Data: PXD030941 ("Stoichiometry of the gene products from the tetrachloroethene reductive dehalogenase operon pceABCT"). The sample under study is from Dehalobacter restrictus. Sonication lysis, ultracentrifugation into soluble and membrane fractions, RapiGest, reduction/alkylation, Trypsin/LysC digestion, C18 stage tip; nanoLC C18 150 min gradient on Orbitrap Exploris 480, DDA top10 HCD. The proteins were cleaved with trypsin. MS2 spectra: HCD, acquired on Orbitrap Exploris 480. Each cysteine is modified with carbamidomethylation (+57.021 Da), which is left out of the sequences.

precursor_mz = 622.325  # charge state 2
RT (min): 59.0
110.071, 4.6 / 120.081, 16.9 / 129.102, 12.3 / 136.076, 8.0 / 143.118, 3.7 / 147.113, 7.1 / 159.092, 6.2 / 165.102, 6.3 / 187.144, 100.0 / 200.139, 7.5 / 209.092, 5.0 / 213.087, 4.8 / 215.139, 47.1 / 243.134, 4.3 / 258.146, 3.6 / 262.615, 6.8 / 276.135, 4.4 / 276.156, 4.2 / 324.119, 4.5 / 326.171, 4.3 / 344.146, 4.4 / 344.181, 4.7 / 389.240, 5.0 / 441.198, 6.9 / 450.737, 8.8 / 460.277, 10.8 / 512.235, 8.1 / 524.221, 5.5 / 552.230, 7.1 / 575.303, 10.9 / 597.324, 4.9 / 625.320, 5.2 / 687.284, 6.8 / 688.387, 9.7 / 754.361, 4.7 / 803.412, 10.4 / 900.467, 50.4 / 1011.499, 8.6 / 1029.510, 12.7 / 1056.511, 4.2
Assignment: TLEPDLDALEK - 99%
Elemental formula: C54H90N12O21
Cleavages seen: 9 of 10
Source protein: Aminotransferase (GQ588_13680, A0A857DNL7)
Peak assignments:
ion	m/z
y1	147.11
y2	276.16
y3	389.24
y4	460.28
y5	575.30
y6	688.39
y7	803.41
y8	900.47
y8++	450.74
y9	1029.51
b2	215.14
b3	344.18
y1-H2O	129.10
y2-H2O	258.15
y9-H2O	1011.50
b3-H2O	326.17
a2	187.14
internal-PD	213.09
internal-LE	243.13
internal-DLD	344.15
internal-PDLD	441.20
internal-PDLDA	512.24
internal-PDLDAL	625.32